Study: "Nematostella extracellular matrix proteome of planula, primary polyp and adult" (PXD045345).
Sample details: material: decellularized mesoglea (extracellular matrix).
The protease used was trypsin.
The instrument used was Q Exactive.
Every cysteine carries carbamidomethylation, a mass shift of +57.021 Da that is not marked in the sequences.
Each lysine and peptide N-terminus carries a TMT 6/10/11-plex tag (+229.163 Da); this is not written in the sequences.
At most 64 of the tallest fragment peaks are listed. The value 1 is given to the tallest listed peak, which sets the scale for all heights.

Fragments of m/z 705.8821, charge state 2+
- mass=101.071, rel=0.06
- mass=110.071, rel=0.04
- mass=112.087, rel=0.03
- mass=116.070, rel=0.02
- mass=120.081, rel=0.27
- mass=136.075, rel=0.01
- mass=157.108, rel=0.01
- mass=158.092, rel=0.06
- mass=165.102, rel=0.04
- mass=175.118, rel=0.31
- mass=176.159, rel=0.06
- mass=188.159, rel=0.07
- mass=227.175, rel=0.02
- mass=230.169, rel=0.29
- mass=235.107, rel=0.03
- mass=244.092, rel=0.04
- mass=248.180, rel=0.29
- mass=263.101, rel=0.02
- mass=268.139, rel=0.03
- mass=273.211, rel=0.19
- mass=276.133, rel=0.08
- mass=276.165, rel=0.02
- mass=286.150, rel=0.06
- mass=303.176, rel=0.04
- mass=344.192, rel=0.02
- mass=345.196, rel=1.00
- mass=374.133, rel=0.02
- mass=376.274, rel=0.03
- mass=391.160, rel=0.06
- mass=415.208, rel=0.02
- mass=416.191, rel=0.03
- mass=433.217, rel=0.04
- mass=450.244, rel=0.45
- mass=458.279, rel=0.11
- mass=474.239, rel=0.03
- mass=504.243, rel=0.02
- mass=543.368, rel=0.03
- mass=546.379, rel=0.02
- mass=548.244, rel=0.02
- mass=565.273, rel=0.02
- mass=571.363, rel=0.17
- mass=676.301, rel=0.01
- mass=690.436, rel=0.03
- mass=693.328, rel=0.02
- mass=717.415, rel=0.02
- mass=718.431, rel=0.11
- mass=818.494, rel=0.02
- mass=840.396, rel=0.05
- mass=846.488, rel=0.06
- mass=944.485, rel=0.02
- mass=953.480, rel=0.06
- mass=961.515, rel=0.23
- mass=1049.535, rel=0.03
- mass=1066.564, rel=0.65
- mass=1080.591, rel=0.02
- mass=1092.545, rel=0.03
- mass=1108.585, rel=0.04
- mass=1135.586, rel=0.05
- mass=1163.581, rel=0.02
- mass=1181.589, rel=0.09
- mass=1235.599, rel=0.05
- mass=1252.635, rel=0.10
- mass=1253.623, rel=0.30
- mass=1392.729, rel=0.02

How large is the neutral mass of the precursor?
1409.750 Da, i.e. (m/z − 1.00728) × 2.

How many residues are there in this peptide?
9 residues in total.

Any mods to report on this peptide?
Yes. Modification(s): deamidation on N1.

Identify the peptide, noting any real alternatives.
N(deam)LLFQDFQR (prob. 99%)

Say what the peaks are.
  175.118 y1
  303.176 y2
  450.244 y3
  565.273 y4
  693.328 y5
  840.396 y6
  953.480 y7
  1066.564 y8
  345.196 b1
  458.279 b2
  571.363 b3
  718.431 b4
  846.488 b5
  961.515 b6
  1108.585 b7
  157.108 y1-H2O
  158.092 y1-NH3
  286.150 y2-NH3
  433.217 y3-NH3
  548.244 y4-NH3
  676.301 y5-NH3
  1049.535 y8-NH3
  944.485 b6-NH3
  543.368 a3
  690.436 a4
  818.494 a5
  1080.591 a7
  227.175 int(LL)
  235.107 int(DF-CO)
  244.092 int(QD)
  263.101 int(DF)
  276.133 int(FQ)
  391.160 int(FQD)
  504.243 int(LFQD)
  101.071 Q immonium
  112.087 R-NH3 immonium
  120.081 F immonium
  230.169 tag ion

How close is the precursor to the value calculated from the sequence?
The calculated m/z is 705.8826, so the error is -0.7 ppm.

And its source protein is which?
Myosin motor domain-containing protein (NEMVEDRAFT_v1g60683, A7RUF8), residues 167 to 175.

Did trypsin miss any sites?
No site was missed.

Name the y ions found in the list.
y1, y2, y3, y4, y5, y6, y7 and y8.